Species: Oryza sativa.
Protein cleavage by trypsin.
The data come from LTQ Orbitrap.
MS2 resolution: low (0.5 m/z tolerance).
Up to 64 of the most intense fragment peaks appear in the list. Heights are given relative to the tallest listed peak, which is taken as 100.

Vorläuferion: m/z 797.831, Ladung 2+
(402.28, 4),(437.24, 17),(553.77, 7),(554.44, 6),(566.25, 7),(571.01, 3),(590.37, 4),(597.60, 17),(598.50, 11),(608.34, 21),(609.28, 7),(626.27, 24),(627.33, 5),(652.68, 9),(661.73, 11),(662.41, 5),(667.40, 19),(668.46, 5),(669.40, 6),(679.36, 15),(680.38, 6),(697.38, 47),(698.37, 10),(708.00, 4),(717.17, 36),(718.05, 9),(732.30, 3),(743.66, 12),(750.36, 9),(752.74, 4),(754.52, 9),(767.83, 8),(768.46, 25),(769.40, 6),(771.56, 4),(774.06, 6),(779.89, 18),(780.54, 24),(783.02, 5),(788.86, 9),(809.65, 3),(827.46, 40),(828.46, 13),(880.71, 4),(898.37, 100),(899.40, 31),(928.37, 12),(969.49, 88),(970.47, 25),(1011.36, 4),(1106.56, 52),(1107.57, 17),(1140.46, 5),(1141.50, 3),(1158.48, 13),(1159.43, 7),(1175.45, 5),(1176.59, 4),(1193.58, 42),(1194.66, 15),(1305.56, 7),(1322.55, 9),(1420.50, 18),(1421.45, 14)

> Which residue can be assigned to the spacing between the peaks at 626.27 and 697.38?
Between the peaks lies a gap of 71.11, matching alanine (A), for which the residue mass is 71.04.

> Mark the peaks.
437.24 [y3 +FDR] | 566.25 [y4 +E] | 667.40 [y5 +T] | 827.46 [y6 +C[Carbamidomethyl]] | 898.37 [y7 +A] | 969.49 [y8 +A] | 1106.56 [y9 +H] | 553.77 [y9++] | 1193.58 [y10 +S] | 597.60 [y10++] | 1322.55 [y11 +E] | 754.52 [y13++ +GQ] | 402.28 [b4] | 626.27 [b6 +SH] | 697.38 [b7 +A] | 768.46 [b8 +A] | 928.37 [b9 +C[Carbamidomethyl]] | 1158.48 [b11 +TE] | 1420.50 [b13 +FD] | 608.34 [b6-H2O] | 679.36 [b7-H2O] | 750.36 [b8-H2O] | 1140.46 [b11-H2O] | 669.40 [a7] | 788.86 [precursor-H2O++] | 627.33 [b6 isotope] | 668.46 [y5 isotope] | 698.37 [b7 isotope] | 769.40 [b8 isotope] | 828.46 [y6 isotope] | 899.40 [y7 isotope] | 970.47 [y8 isotope] | 1107.57 [y9 isotope] | 1159.43 [b11 isotope] | 1194.66 [y10 isotope] | 1421.45 [b13 isotope]

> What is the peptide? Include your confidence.
1. SGQESHAAC[Carbamidomethyl]TEFDR - very high, 99%

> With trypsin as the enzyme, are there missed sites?
No missed sites.